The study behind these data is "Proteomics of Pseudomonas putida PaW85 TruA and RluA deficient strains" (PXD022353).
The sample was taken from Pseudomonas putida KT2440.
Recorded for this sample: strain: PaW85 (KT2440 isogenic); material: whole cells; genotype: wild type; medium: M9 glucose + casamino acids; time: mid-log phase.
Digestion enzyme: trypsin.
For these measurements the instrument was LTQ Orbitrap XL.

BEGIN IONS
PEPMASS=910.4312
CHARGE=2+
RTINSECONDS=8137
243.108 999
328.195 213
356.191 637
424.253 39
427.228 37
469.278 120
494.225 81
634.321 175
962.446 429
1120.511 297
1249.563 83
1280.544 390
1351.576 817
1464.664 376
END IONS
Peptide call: GGQIIAC[+57.0215]GTPEELAEM[+15.9949]K
Estimated confidence: very likely, 85%
Also possible: GGQIIAC[+57.0215]GTPEELSEMK, long shot, 5%
Another sequence also explains some of the peaks.
Modifications: carbamidomethylation on C7 and oxidation on M16
Molecular formula: C75H126N20O28S2
Error: -0.7 ppm
Neutral mass: 1818.848 Da
Order not shown by the fragments: G1-Q3, G8-T9, P10-L13, A14-K17
Peak labels for the first candidate: 243.108 = b3; 328.195 = a4; 356.191 = b4; 469.278 = b5; 494.225 = y4; 962.446 = y8; 1120.511 = y10; 1280.544 = y11; 1351.576 = y12; 1464.664 = y13